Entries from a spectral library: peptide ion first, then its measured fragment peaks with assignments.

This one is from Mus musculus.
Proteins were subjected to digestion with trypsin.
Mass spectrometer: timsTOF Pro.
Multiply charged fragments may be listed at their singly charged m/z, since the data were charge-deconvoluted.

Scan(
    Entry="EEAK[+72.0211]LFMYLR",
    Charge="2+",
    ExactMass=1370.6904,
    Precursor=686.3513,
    mzs=np.array([274.103, 329.143, 350.135, 371.240, 392.145, 409.171, 437.167, 451.264, 484.320, 506.228, 512.235, 530.246, 534.216, 537.232, 539.213, 557.310, 571.310, 582.309, 597.407, 625.316, 634.348, 643.331, 644.354, 653.293, 668.344, 681.286, 688.374, 694.459, 729.375, 772.391, 778.342, 792.420, 841.529, 842.459, 891.414, 903.434, 938.581, 1004.513, 1042.570, 1043.587, 1101.646, 1113.620, 1115.608, 1229.690, 1353.685, 1362.552, 1371.698]),
    intensities=np.array([7, 1, 1, 3, 2, 6, 11, 2, 3, 1, 9, 4, 4, 1, 2, 1, 1, 7, 2, 3, 1, 2, 2, 2, 1, 6, 2, 41, 24, 1, 1, 1, 11, 21, 1, 1, 100, 2, 4, 1, 23, 4, 1, 1, 3, 1, 18]),
    assignment=["", "", "", "", "", "", "", "y3", "", "", "b4-H2O", "b4", "", "", "", "y8++", "", "y4", "", "b5-H2O", "", "b5", "", "", "", "", "", "", "y5", "b6-H2O", "", "", "", "y6", "", "b7-H2O", "", "", "y7", "", "", "y8", "", "", "", "", "p"]
)
Confidence in the match: very likely